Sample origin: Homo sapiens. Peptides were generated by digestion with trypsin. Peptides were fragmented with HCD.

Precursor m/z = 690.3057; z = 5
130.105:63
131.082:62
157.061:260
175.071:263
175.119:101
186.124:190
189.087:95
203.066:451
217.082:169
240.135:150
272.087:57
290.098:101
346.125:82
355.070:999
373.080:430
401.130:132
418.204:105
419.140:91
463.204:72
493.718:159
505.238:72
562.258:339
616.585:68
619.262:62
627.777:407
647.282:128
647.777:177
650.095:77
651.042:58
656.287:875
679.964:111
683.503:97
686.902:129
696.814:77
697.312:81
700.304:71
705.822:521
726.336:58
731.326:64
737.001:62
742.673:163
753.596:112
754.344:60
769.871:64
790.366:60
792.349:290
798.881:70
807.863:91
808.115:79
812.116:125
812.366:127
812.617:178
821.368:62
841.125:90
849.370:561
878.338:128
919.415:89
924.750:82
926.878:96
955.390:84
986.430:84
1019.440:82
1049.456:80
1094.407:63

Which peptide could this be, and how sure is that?
SDSEEKSDSEKKEDEEGKVGPGNHGTEGSGGER
ID confidence: high, 99%
Close rivals: -

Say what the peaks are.
a2 = 175.071, y1 = 175.119, internal GK = 186.124, internal SE-CO = 189.087, b2 = 203.066, internal SE = 217.082, b3-H2O = 272.087, b3 = 290.098, internal SEE = 346.125, b4-H2O = 401.130, y4 = 418.204, b4 = 419.140, internal PGNHG = 463.204, y10^2 = 493.718, y5 = 505.238, y6 = 562.258, y13-NH3^2 = 619.262, y13^2 = 627.777, y14-H2O^2 = 647.282, y14-NH3^2 = 647.777, y14^2 = 656.287, b18^3 = 679.964, precursor-NH3^5 = 686.902, y15-H2O^2 = 696.814, y15-NH3^2 = 697.312, y15^2 = 705.822, b13-H2O^2 = 731.326, y22^3 = 742.673, y16^2 = 769.871, y8 = 792.349, b23^3 = 821.368, y9 = 849.370, b8 = 878.338, y27^3 = 924.750, b16^2 = 926.878, b17^2 = 955.390, y10 = 986.430, b18^2 = 1019.440, y21^2 = 1049.456, b10 = 1094.407

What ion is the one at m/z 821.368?
The ion b23^3 accounts for m/z 821.368: the first 23 residues (SDSEEKSDSEKKEDEEGKVGPGN), charge 3+.

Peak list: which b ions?
b2, b3, b4, b8, b10, b16, b17, b18 and b23.

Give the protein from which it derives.
Translocation protein SEC62 (SEC62, Q99442), residues 307 to 339.